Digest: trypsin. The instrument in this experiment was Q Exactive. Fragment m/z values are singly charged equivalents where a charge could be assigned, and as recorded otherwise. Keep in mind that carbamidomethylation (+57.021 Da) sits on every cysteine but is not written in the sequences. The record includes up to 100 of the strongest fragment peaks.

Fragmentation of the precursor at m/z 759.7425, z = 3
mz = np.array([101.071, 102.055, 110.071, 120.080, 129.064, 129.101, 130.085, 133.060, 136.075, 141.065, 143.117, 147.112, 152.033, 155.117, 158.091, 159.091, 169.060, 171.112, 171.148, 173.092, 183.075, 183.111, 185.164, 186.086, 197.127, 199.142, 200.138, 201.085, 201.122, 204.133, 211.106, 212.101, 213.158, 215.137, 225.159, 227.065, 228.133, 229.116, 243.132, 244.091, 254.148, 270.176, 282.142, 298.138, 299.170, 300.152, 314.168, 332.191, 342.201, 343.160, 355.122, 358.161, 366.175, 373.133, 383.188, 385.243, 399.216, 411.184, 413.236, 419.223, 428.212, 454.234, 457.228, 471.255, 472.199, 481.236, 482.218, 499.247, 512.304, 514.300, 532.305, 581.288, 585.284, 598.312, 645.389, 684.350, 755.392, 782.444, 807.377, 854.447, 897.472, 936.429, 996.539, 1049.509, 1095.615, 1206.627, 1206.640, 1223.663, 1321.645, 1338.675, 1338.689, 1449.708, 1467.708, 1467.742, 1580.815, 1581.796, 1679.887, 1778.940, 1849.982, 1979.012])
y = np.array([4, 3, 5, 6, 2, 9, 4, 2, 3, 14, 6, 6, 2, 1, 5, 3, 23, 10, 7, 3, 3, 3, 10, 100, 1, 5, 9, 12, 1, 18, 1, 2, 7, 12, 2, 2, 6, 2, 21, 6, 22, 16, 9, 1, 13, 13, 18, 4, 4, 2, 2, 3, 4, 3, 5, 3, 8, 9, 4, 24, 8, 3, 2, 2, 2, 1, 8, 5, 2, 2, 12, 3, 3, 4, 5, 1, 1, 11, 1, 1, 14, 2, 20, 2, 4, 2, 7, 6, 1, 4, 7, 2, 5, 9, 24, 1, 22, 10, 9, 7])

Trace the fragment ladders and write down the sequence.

Precursor neutral mass is 2276.206 Da (m/z 759.7425, charge state 3+).

From a start of water plus a proton (19.018), the y ions read from the C-terminal end:
y1 147.112: +128.094 = K
y2 204.133: +57.021 = G
y3 332.191: +128.058 = Q
y4 419.223: +87.032 = S
y5 532.305: +113.082 = L/I
y6 645.389: +113.084 = L/I
y7 782.444: +137.055 = H
y8 897.472: +115.028 = D
y9 996.539: +99.067 = V
y10 1095.615: +99.076 = V
y11 1223.663: +128.048 = Q
y12 1338.689: +115.026 = D
y13 1467.742: +129.053 = E
y14 1580.815: +113.073 = L/I
y15 1679.887: +99.072 = V
y16 1778.940: +99.053 = V
y17 1849.982: +71.042 = A
y18 1979.012: +129.030 = E
MH+ minus the last y ion: 298.20 = residues not identified by this step

Start at 1.007 (a proton) and follow the b series from the N-terminus:
b2 186.086: +185.079 = a mass that would fit A + N, or G + Q
b3 299.170: +113.084 = L/I
b4 428.212: +129.042 = E
b5 499.247: +71.035 = A
b6 598.312: +99.065 = V

These steps get as far as <185.079>LEAVVLEDQVVDHLLSQGK, leaving the gaps open. Leu and Ile weigh the same, so both are written L.

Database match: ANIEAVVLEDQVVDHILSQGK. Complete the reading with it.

The gap of 185.079 is AN, calculated 185.080.
Calculated mass 2276.201 Da; observed 2276.206 Da.

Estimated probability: 0.99
Identified fragments: [(186.086, "b2"), (1580.815, "y14"), (419.223, "y4"), (169.060, "b2-NH3"), (1679.887, "y15"), (243.132, "IE internal"), (996.539, "y9"), (314.168, "IEA internal"), (204.133, "y2"), (897.472, "y8"), (299.170, "b3"), (300.152, "EAV internal"), (532.305, "y5"), (215.137, "IE-CO internal"), (201.085, "EA internal"), (782.444, "y7"), (185.164, "VL-CO internal"), (171.112, "AV internal"), (1778.940, "y16"), (129.101, "y1-H2O"), (1467.742, "y13"), (200.138, "NI-CO internal"), (1849.982, "y17"), (282.142, "b3-NH3"), (411.184, "b4-NH3"), (482.218, "b5-NH3"), (428.212, "b4"), (1338.689, "y12"), (213.158, "VL internal"), (1206.640, "y11-NH3"), (171.148, "VV-CO internal"), (1979.012, "y18"), (244.091, "DQ internal"), (1223.663, "y11"), (147.112, "y1"), (143.117, "AV-CO internal"), (228.133, "NI internal"), (158.091, "a2"), (499.247, "b5"), (110.071, "H immonium"), (199.142, "VV internal"), (645.389, "y6"), (332.191, "y3"), (1095.615, "y10"), (598.312, "b6"), (413.236, "IEAV internal"), (342.201, "VLE internal"), (130.085, "y1-NH3"), (101.071, "Q immonium"), (366.175, "DHI internal"), (183.075, "EA-H2O internal"), (173.092, "EA-CO internal"), (102.055, "E immonium"), (373.133, "EDQ internal"), (581.288, "b6-NH3"), (183.111, "LS-H2O internal"), (343.160, "DQV internal"), (355.122, "EDQ-H2O internal"), (1449.708, "y13-H2O"), (472.199, "EDQV internal"), (471.255, "a5"), (514.300, "y5-H2O"), (457.228, "VLED internal"), (481.236, "b5-H2O"), (201.122, "LS internal")]